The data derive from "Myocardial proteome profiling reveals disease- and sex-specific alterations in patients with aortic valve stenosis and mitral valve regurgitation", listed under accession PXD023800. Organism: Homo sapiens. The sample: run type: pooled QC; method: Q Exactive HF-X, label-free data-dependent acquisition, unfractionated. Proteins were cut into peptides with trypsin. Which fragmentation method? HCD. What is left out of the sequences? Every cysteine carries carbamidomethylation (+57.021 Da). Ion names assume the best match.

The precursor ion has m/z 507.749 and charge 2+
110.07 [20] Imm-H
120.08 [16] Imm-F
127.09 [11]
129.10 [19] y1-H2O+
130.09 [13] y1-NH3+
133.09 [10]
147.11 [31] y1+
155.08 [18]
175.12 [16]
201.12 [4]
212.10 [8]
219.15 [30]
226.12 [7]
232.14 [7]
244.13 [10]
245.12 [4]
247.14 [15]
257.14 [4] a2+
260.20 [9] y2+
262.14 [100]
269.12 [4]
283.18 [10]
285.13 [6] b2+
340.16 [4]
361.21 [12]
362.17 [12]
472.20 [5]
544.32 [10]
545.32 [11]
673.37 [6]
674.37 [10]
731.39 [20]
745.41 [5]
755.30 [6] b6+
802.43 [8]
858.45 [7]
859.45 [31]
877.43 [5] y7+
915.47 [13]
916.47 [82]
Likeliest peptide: HFS[+27.9949]PEELK (moderate)
Neutral mass: 1013.483 Da